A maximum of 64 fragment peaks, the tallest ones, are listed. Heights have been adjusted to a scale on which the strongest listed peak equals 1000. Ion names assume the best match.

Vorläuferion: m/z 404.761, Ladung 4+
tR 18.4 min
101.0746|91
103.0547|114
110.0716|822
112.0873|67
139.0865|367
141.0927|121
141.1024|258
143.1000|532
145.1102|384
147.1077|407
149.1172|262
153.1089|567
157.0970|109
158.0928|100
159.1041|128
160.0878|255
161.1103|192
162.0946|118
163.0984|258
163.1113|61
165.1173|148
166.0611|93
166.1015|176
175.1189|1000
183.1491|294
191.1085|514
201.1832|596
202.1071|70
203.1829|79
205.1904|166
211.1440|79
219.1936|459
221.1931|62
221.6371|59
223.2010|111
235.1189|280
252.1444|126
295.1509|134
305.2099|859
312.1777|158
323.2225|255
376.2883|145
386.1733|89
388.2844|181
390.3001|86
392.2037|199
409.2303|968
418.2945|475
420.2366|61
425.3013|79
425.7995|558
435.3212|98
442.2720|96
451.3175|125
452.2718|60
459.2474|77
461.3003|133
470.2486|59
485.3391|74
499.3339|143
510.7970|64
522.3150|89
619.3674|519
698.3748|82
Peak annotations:
m/z 175.1189: y1
m/z 312.1777: y2
m/z 409.2303: y3
m/z 522.3150: y4
m/z 619.3674: y5
m/z 418.2945: b1
m/z 425.7995: b2++
m/z 499.3339: b3++
m/z 158.0928: y1-NH3
m/z 295.1509: y2-NH3
m/z 392.2037: y3-NH3
m/z 390.3001: a1
m/z 110.0716: Imm-H
m/z 112.0873: Imm-R-NH3
m/z 305.2099: whole tag
Best candidate: (itraq8)-IK(itraq8)FPLPHR
Match confidence: almost certain
Mods: an iTRAQ 8-plex tag on the N-terminus and an iTRAQ 8-plex tag on K2; Molecular formula: C63[13C]14H126N20[15N]2O15; Calculated monoisotopic mass: 1615.0183 Da; Intensity explained: 40%; Cleavages seen: 7 of 7; Species: Acanthochromis polyacanthus; Order not shown by the fragments: none

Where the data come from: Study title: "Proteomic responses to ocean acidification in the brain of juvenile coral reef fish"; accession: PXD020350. Sample origin: Acanthochromis polyacanthus. Conditions of this sample: material: whole brain; time: juvenile, 5 weeks old; extract: protein, tryptic peptides, SCX fractionated; mixed channels: control and elevated CO2 (short-term, long-term, inter-generational) for sensitive and tolerant parental phenotypes. Proteins were subjected to digestion with trypsin. Mass spectrometer: Q Exactive HF.